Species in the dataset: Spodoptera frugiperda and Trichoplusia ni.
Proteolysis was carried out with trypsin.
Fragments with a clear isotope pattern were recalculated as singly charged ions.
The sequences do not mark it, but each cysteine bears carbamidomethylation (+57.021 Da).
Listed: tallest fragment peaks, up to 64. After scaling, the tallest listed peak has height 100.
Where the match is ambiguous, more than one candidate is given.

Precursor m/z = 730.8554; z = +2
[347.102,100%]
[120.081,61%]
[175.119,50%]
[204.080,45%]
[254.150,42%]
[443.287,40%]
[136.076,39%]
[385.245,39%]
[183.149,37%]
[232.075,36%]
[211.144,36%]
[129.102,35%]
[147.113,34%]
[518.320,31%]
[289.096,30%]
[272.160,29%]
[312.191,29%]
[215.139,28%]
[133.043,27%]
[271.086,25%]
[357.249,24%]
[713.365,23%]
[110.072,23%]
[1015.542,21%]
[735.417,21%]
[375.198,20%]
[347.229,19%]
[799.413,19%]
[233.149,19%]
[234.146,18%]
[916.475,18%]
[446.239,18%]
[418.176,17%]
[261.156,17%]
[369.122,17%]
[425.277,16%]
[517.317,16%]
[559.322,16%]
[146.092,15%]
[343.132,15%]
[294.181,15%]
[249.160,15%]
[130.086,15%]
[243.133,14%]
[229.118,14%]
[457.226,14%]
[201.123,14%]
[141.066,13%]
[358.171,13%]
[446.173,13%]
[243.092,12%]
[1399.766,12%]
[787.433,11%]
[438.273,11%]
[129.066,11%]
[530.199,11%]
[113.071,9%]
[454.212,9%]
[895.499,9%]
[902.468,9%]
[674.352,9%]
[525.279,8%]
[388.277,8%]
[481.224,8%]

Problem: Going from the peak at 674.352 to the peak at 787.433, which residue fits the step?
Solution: The spacing comes out at 113.081. That corresponds to leucine or isoleucine (L/I), residue mass 113.084.

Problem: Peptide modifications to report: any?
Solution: No modification to report.

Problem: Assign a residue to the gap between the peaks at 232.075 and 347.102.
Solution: Peak-to-peak difference 115.027; matches aspartate (D), residue mass 115.027.

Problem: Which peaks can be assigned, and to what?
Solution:
| m/z | ion |
|---|---|
| 147.113 | y1 +K |
| 261.156 | y2 +N |
| 375.198 | y3 +N |
| 446.239 | y4 +A |
| 559.322 | y5 +L |
| 674.352 | y6 +D |
| 787.433 | y7 +L |
| 916.475 | y8 +E |
| 1015.542 | y9 +V |
| 232.075 | b2 +CA |
| 347.102 | b3 +D |
| 446.173 | b4 +V |
| 129.102 | y1-H2O |
| 130.086 | y1-NH3 |
| 358.171 | y3-NH3 |
| 133.043 | a1 |
| 204.080 | a2 |
| 418.176 | a4 |

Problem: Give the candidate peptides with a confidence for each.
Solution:
1. CADVVELDLANNK - secure, 99%

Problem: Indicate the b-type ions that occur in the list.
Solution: b2, b3 and b4.